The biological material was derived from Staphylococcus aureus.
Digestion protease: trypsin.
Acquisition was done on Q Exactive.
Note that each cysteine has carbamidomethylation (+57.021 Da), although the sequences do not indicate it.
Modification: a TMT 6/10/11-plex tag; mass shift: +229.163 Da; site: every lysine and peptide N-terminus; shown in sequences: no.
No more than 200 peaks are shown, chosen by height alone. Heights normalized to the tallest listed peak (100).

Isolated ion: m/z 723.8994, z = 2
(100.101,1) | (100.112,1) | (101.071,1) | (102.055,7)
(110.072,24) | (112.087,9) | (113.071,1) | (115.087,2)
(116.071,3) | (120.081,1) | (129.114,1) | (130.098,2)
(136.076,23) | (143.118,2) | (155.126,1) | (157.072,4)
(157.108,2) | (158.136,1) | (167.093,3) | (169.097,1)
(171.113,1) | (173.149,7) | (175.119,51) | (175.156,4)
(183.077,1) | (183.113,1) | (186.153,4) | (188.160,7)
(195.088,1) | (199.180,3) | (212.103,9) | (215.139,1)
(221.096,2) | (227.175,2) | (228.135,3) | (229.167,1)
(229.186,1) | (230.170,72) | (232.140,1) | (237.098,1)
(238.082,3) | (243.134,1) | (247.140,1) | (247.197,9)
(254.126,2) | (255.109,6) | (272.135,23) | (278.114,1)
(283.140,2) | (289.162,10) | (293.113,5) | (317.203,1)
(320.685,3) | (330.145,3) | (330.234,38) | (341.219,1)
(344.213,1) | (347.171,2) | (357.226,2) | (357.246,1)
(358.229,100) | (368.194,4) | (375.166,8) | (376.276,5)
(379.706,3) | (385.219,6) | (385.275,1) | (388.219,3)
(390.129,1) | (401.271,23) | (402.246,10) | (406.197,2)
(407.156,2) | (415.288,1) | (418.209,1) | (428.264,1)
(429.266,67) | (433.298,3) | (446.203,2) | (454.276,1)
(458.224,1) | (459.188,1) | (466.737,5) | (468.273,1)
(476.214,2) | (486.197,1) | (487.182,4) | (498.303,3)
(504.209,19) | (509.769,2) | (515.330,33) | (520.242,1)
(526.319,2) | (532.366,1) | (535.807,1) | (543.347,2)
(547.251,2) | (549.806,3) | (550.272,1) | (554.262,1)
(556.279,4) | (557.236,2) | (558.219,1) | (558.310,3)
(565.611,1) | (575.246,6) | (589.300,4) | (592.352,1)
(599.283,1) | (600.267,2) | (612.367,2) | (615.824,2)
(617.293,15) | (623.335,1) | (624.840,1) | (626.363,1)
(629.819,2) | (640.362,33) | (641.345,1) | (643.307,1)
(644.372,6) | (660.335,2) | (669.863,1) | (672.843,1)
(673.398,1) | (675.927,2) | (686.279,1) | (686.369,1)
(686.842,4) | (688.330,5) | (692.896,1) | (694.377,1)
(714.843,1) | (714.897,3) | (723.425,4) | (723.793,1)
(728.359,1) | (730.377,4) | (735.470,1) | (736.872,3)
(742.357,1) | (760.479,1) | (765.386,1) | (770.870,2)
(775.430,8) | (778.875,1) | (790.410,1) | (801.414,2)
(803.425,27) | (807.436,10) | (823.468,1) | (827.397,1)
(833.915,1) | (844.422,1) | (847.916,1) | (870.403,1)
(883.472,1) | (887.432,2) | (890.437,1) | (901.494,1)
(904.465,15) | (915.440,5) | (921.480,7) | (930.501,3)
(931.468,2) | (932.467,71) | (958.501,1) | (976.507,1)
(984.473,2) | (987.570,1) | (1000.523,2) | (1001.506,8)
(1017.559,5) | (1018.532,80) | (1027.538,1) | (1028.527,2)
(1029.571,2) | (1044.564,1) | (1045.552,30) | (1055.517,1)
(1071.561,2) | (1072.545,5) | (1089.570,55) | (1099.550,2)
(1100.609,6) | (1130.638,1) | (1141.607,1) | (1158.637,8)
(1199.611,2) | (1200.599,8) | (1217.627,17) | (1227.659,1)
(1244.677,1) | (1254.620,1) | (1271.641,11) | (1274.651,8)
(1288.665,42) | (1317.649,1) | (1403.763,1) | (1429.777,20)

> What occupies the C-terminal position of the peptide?
R, arginine.

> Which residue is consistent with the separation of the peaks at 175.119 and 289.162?
Peak-to-peak difference 114.043; matches asparagine (N), residue mass 114.043.

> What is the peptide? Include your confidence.
QAPNYEIINR
Match confidence: 99%

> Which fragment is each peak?
358.229  b(1)
1018.532  y(8)
230.170  cleaved tag
932.467  b(6)
429.266  b(2)
1089.570  y(9)
175.119  y(1)
330.234  a(1)
515.330  y(4)
640.362  b(4)
1045.552  b(7)
803.425  b(5)
272.135  y(2)-NH3
401.271  a(2)
136.076  imm Y
504.209  internal-PNYE
617.293  internal-PNYEI
807.436  y(6)
402.246  y(3)
289.162  y(2)
112.087  imm R-NH3
212.103  internal-PN
1158.637  b(8)
775.430  a(5)
375.166  internal-PNY
1001.506  y(8)-NH3
102.055  imm E
921.480  y(7)
385.219  y(3)-NH3
644.372  y(5)
1017.559  a(7)
1072.545  y(9)-NH3
293.113  internal-YE
915.440  b(6)-NH3
730.377  internal-PNYEII
498.303  y(4)-NH3
228.135  internal-IN
714.897  parent-H2O 2+
199.180  internal-II-CO
1028.527  b(7)-NH3
227.175  internal-II
406.197  internal-YEI
407.156  internal-NYE
612.367  a(4)
446.203  internal-APNY
157.108  y(1)-H2O
1000.523  y(8)-H2O
509.769  y(8) 2+
1071.561  y(9)-H2O
526.319  b(3)
283.140  internal-APN
520.242  internal-NYEI
1130.638  a(8)
278.114  internal-NY
129.114  imm R
215.139  internal-EI-CO
623.335  b(4)-NH3
1027.538  b(7)-H2O
169.097  internal-AP
790.410  y(6)-NH3
626.363  y(5)-H2O
243.134  internal-EI
101.071  imm Q
1141.607  b(8)-NH3
341.219  internal-IIN